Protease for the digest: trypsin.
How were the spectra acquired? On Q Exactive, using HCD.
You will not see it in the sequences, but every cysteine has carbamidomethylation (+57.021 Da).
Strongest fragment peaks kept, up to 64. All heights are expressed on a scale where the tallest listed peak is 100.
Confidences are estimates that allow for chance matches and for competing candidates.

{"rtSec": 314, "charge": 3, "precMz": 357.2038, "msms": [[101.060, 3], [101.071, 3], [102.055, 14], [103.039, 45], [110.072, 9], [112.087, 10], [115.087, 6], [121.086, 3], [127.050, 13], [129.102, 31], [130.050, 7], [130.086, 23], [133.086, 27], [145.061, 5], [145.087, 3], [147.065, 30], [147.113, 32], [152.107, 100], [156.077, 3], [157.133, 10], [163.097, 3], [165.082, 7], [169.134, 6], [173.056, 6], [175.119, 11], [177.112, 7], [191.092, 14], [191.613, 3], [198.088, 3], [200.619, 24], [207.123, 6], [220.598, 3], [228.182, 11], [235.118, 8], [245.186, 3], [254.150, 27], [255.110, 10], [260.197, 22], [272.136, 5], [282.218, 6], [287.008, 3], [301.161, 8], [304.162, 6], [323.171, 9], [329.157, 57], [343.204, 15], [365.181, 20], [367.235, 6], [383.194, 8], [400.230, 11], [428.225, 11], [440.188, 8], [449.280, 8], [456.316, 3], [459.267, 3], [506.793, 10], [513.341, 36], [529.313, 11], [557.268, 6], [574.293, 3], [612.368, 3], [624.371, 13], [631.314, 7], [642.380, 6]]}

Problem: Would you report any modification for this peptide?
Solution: The answer is yes: crotonylation on K7.

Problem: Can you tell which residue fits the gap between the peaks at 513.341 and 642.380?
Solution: A residue mass of 129.043, that of glutamate (E), matches the observed gap of 129.039.

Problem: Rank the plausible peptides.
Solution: GDRVEGK(+68.03)IK (prob. 99%)

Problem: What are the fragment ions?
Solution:
b3 329.157
y4 513.341
y1 147.113
y1-H2O 129.102
y1-NH3 130.086
y2 260.197
int. EGK(+68.03)-H2O 365.181
E immonium 102.055
y5-H2O 624.371
a4 400.230
b4 428.225
y8++ 506.793
R-NH3 immonium 112.087
y7++ 449.280
int. EGK(+68.03) 383.194
a3 301.161
b3++ 165.082
y5 642.380
b2 173.056
int. GK(+68.03)I 367.235
b5 557.268
a2 145.061
b3-H2O++ 156.077
y3 456.316